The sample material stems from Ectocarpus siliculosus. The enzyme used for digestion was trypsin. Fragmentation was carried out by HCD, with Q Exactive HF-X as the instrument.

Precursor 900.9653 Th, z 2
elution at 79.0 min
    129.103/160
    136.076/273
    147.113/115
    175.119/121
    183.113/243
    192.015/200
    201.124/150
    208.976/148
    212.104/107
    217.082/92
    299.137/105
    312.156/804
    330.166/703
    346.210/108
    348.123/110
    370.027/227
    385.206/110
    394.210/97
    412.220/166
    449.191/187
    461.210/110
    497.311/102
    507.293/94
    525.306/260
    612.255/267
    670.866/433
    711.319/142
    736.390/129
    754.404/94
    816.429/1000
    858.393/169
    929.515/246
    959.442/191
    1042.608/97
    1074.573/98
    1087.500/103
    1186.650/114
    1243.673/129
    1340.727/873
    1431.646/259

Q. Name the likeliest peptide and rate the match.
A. ISEMPGGSLLPMELAQK
Estimated probability: 0.99
Alternative assignments: none close

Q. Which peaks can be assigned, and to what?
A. y7+ (816.429) | y13+ (1340.727) | b3-H2O+ (312.156) | b3+ (330.166) | y13++ (670.866) | int PGGSLL (525.306) | y8+ (929.515) | b2-H2O+ (183.113) | int PGGSL (412.220) | y1-H2O+ (129.103) | b2+ (201.124) | y12+ (1243.673) | y14++ (736.390) | y1+ (147.113) | y11+ (1186.650) | b4+ (461.210) | int SEM (348.123) | y3+ (346.210) | int PGG (212.104) | int PGGS (299.137) | y9+ (1042.608) | int SE (217.082)

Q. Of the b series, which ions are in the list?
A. b2, b3 and b4.

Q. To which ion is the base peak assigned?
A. The peak at m/z 816.429 comes from y7+, that is, the last 7 residues (PMELAQK), charge 1+.